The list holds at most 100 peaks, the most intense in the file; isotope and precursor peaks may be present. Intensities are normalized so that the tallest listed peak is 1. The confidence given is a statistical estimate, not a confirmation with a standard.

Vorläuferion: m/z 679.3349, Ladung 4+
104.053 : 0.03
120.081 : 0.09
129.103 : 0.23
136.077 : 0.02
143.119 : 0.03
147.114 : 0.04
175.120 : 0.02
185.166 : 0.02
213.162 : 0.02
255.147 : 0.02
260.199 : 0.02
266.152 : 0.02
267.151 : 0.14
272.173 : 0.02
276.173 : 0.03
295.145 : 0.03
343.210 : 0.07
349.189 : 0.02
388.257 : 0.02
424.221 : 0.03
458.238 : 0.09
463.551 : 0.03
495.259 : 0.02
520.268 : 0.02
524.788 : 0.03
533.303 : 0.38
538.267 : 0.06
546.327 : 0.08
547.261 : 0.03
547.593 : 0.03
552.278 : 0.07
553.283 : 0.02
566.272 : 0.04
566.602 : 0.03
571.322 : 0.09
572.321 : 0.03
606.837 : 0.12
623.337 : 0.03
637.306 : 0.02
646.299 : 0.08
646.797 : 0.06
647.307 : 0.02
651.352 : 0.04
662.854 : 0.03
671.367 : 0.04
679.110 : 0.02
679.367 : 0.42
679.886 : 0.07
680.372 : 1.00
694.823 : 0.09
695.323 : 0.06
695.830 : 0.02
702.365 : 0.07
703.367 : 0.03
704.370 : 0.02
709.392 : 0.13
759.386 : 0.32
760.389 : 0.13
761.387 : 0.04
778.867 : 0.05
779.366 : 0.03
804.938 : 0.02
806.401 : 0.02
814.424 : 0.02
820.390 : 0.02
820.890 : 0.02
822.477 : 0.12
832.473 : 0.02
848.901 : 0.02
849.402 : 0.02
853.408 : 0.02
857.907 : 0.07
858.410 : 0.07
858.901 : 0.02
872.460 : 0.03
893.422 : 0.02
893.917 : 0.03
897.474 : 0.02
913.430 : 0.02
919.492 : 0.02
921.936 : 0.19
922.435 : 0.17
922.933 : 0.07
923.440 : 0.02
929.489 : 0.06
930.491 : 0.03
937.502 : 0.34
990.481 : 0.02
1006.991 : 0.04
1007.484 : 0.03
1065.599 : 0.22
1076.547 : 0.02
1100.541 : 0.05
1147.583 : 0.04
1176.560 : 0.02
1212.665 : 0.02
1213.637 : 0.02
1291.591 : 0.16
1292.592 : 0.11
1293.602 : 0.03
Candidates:
* TRIHDTEHWDPPATGAGIGMIDAPR, 99%
Modified residues: none
Molecular formula: C117H180N36O37S
From protein: Ferredoxin hydrogenase (DEACI_0833, A0A8S0WWC6)
Protein positions: 407-431
Peak annotations:
  759.386 y7
  921.936 b17++
  922.435 b17++ M+1
  1291.591 b10
  760.389 y7 M+1
  1292.592 b10 M+1
  571.322 y5
  458.238 y4
  694.823 b11++
  646.299 b10++
  858.410 b15++ M+1
  857.907 b15++
  343.210 y3
  702.365 y6
  922.933 b17++ M+2
  695.323 b11++ M+1
  646.797 b10++ M+1
  929.489 y9
  778.867 b13++
  761.387 y7 M+2
  1006.991 b19++
  1293.602 b10 M+2
  893.917 b16++ M+1
  779.366 b13++ M+1
  703.367 y6 M+1
  872.460 y8
  1007.484 b19++ M+1
  104.053 immonium M
  623.337 b5
  424.221 internal PPATG
  463.551 b11+++
  572.321 y5 M+1
  930.491 y9 M+1
  893.422 b16++
  820.390 b14-H2O++
  923.440 b17++ M+3
  1176.560 b9
  175.120 y1
  848.901 b15-H2O++
  849.402 b15-H2O++ M+1
  913.430 b17-NH3++
  820.890 b14-H2O++ M+1
  272.173 y2
  990.481 b8
  495.259 internal PPATGA
  520.268 y11-H2O++
  266.152 internal PPA
  695.830 b11++ M+2
  255.147 y2-NH3
  704.370 y6 M+2

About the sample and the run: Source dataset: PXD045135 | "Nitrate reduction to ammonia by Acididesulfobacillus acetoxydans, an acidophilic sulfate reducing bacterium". Species sampled: Acididesulfobacillus acetoxydans. Conditions of this sample: strain: DSM 29876; material: cells; medium: anoxic basal medium with glycerol and yeast extract; time: mid-exponential phase; treatment: nitrate as electron acceptor (20 mM nitrate). The protease here was trypsin. Mass spectrometer Orbitrap Exploris 480, fragmentation HCD.